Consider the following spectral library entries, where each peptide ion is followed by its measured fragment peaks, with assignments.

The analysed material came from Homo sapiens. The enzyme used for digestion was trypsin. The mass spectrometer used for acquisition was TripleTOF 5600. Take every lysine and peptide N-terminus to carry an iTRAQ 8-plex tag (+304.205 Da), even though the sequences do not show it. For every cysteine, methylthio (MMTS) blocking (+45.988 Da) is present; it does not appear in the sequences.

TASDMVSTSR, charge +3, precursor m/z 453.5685
104.0534 188 imm. M
112.0889 54
130.0610 115
139.0897 96
141.0971 121
143.1008 202
145.1045 210
147.1119 96
157.1006 115
158.0881 364
159.1064 78
160.0910 197
161.0904 103 internal ST-CO
161.1150 65
162.0946 145
163.1021 175
166.1024 54
171.0781 134 internal ST-H2O
175.1192 402 y1
185.0833 61
189.0888 79 internal ST
194.6271 60
201.1827 238
202.1171 55
203.0690 60
203.1207 125 internal MV-CO
203.1855 154
219.1936 201
226.1199 176
227.1168 54
231.1151 55 internal MV
244.1387 66 y2-H2O
245.1258 249 y2-NH3
258.1105 54
262.1508 99 y2
270.1407 61
304.2185 54
305.2124 217 whole tag
305.2159 95
362.2307 169
363.2008 165 y3
376.2518 61
383.2040 60
387.2434 61
388.2469 383
400.2295 262
406.2595 203 b1
418.2913 181
433.2076 61 y4-NH3
434.2611 100
450.2321 988 y4
451.3158 119
477.2950 163 b2
522.3566 58
531.2997 62
546.3192 107 b3-H2O
549.2996 340 y5
588.3519 121
625.3434 288
634.3598 61
661.3516 133 b4-H2O
679.3532 999 b4
704.3943 67
810.3877 202 b5
Confidence: 99%

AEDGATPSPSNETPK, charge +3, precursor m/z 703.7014
139.0862 64
143.1035 116
145.1046 107
147.1095 92
157.0973 118 internal PS-CO
161.1107 43
167.0797 71 internal PS-H2O
185.0912 178 internal PS
201.1827 258
203.1822 57
205.1922 43
219.1960 209
221.1929 50
223.2077 36
226.0829 48 internal NE-H2O
244.0903 57 internal NE
274.6877 128 y2++
281.1247 50 internal PSN-H2O
299.1344 88 internal PSN
304.2161 50
305.2127 107 whole tag
327.1321 57
369.1694 43
376.2483 214 b1
400.1793 43
428.1791 109 internal PSNE
451.3226 335 y1
465.2143 36
505.2941 164 b2
511.2146 50
529.2115 50
529.7942 64 y7-H2O++
538.7936 78 y7++
547.3663 72
548.3698 999 y2
620.3208 195 b3
630.8562 36
649.4202 187 y3
677.3364 185 b4
713.3385 46
720.3464 36
720.3948 59
748.3717 159 b5
748.4246 72
749.3920 36
760.4539 72 y4-H2O
778.4587 57 y4
805.3824 60
805.4344 57
814.4261 28
815.4349 43
831.4167 152 b6-H2O
848.4296 28
849.4288 427 b6
892.5116 50 y5
979.5741 36
989.5462 28
1015.5085 86 b8-H2O
1033.5049 143 b8
1034.4868 36
1076.5408 28
1217.5803 21 b10
1260.6713 28 y9
1262.4586 21
Confidence: 99%

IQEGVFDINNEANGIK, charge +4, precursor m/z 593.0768
101.0709 88 imm. Q
102.0556 76 imm. E
107.0269 92
129.1029 64
131.0699 275
133.0862 77
141.0975 131
143.1028 173
145.1059 143
147.0202 143
147.1090 90
149.0360 371
151.0345 161
157.0952 64
167.0456 149
169.0459 103
172.0722 66
177.1147 55
185.0133 116
187.0103 174
201.1245 71
201.1828 274
203.1861 71
205.0198 71
205.0629 71
205.1901 66
212.0690 76
219.1921 181
223.0744 80
228.1353 76
229.0934 76
241.0376 137
241.0849 132
243.0372 205
243.1170 60
244.0943 71
258.1130 109
259.0485 87
261.0490 82
263.1024 159
267.0017 143
267.1016 55
281.0486 58
298.1083 63
305.2111 196 whole tag
315.1328 118
353.0506 66
355.0712 164
358.1411 57
390.3047 71 a1
418.2950 758 b1
450.3094 82
451.3171 999 y1
546.3524 286 b2
564.3909 105
621.4226 178 y3
675.3820 104
675.4162 57
731.4410 60
732.4180 542 b4
735.4690 147 y4
803.4918 94 a5
831.4899 203 b5
1093.5917 82 b7
Confidence: 99%